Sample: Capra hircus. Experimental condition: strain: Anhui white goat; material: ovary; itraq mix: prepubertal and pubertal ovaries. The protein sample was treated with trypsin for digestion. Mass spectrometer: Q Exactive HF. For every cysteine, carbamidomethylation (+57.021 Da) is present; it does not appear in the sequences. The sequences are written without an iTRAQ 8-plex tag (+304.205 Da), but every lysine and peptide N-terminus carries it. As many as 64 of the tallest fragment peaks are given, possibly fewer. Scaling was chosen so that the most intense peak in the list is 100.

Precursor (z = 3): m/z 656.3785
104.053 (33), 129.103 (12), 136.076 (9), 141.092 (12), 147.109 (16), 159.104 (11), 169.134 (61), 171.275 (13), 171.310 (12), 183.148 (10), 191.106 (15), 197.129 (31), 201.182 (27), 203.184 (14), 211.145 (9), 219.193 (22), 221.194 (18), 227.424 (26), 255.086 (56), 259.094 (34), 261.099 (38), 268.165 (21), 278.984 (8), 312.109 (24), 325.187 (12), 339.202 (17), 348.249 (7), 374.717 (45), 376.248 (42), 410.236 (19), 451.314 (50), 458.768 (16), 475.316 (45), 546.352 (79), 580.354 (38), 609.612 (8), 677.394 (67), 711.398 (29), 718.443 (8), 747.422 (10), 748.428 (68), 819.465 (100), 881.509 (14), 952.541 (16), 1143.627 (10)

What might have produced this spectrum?
AVAMAAPVAGLMEK
Est. probability: 99%

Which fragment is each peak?
104.053 (imm. M) | 169.134 (int. PV-CO) | 197.129 (int. PV) | 268.165 (int. APV) | 325.187 (int. PVAG) | 339.202 (int. AAPV) | 348.249 (a1) | 376.248 (b1) | 451.314 (y1) | 475.316 (b2) | 546.352 (b3) | 580.354 (y2) | 677.394 (b4) | 711.398 (y3) | 748.428 (b5) | 819.465 (b6) | 881.509 (y5) | 952.541 (y6)

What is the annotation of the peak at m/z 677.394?
The m/z 677.394 peak is b4, meaning the first 4 residues (AVAM), charge 1+.

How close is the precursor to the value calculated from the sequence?
The calculated m/z equals 656.3808; accordingly, the error equals -3.5 ppm.